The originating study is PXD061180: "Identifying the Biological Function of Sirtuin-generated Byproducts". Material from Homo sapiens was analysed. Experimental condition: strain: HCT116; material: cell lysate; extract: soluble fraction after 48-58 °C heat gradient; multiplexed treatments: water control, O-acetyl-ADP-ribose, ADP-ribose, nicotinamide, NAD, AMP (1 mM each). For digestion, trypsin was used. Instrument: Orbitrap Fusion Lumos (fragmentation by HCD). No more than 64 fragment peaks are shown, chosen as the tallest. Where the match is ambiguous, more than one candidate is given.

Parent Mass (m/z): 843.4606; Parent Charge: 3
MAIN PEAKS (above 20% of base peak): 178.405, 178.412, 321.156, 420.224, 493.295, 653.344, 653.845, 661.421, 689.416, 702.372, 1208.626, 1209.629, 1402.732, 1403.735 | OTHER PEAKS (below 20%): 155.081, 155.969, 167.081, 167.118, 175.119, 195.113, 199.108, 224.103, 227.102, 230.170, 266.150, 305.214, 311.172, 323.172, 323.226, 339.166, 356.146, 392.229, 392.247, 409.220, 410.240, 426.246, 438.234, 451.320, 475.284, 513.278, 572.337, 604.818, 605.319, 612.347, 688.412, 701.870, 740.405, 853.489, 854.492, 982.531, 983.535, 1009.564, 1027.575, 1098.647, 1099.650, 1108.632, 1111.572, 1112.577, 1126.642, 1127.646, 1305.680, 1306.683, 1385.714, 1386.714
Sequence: (+304.21)-STPVPGPSVPPPEELQVSPGPR
Certainty: 99%
Also possible: none found
Modifications: a TMTpro tag on the N-terminus | Bond coverage: 15 of 21 | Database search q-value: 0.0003 | Order not fixed by the main ion series: P3-V4, P5-S8, P19-P21
Ions assigned: int. PG at 155.081, int. PP-CO at 167.118, y1 at 175.119, int. PP at 195.113, int. TP at 199.108, int. PE at 227.102, cleaved tag at 305.214, int. PGPS at 339.166, int. PEE at 356.146, b1 at 392.247, y4-NH3 at 409.220, y4 at 426.246, int. PGPSV at 438.234, b2-H2O at 475.284, b2 at 493.295, y5 at 513.278, b3-H2O at 572.337, y11++ at 604.818, y11++ isotope at 605.319, y6 at 612.347, y12++ at 653.344, y12++ isotope at 653.845, a4 at 661.421, b4 at 689.416, y13++ at 701.870, y7 at 740.405, y8 at 853.489, y9 at 982.531, y9 isotope at 983.535, b8-H2O at 1009.564, b8 at 1027.575, a9 at 1098.647, a9 isotope at 1099.650, b9-H2O at 1108.632, y10 at 1111.572, b9 at 1126.642, b9 isotope at 1127.646, y11 at 1208.626, y11 isotope at 1209.629, y12 at 1305.680, y12 isotope at 1306.683, y13-NH3 at 1385.714, y13-NH3 isotope at 1386.714, y13 at 1402.732